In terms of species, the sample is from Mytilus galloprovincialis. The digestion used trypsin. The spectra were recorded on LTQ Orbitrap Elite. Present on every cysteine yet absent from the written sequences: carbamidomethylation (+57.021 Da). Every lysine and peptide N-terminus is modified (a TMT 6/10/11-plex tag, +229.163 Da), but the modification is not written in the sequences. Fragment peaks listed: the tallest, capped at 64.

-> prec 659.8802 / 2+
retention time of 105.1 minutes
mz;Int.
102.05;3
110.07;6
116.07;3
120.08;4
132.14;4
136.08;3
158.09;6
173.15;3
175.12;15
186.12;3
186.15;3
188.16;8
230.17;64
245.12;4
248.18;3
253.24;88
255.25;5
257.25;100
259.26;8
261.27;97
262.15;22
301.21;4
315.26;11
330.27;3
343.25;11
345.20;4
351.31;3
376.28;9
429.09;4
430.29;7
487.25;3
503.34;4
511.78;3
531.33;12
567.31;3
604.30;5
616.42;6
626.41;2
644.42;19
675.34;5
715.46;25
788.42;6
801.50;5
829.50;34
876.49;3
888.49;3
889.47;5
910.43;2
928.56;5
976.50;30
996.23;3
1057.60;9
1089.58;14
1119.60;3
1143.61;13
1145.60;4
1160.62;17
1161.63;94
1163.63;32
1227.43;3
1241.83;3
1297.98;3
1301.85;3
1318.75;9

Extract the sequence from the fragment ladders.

At charge 2+, a precursor m/z of 659.8802 gives a neutral mass of 1317.746 Da.

From a start of water plus a proton (19.018), the y ions read from the C-terminal end:
y1 175.12: +156.10 = R
y2 262.15: +87.03 = S
y(n) 604.30: +342.15 = an unresolved gap
y(n) 675.34: +71.04 = A
y(n) 788.42: +113.08 = L/I
y(n) 889.47: +101.05 = T
y(n) 976.50: +87.03 = S
Step from the final y ion to the whole peptide (MH+): 342.25 = L/I with the terminal +229.16

b series | from N-terminus | start H+ (1.007):
b1 343.25: +342.24 = L/I with the terminal +229.16
b2 430.29: +87.04 = S
b3 531.33: +101.04 = T
b4 644.42: +113.09 = L/I
b5 715.46: +71.04 = A
b6 829.50: +114.04 = N
b7 928.56: +99.06 = V
b8 1057.60: +129.04 = E
From the end of the b ladder to the whole peptide (MH+, less water): 243.14 = perhaps R + S (order unknown)

The spectrum is assigned to LSTLANVESR, calculated mass 1317.746 Da. The masses do not tell L from I, so that choice is not read from the ladders.

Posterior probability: 99%
Peak identities:
- E immonium, 102.05
- y1-17, 158.09
- y1, 175.12
- tag ion, 230.17
- y2-17, 245.12
- y2, 262.15
- a1, 315.26
- b1, 343.25
- b2, 430.29
- a3, 503.34
- b3, 531.33
- y5, 604.30
- a4, 616.42
- b4-18, 626.41
- b4, 644.42
- y6, 675.34
- b5, 715.46
- y7, 788.42
- a6, 801.50
- b6, 829.50
- y8, 889.47
- b7, 928.56
- y9, 976.50
- b8, 1057.60
- precursor, 1318.75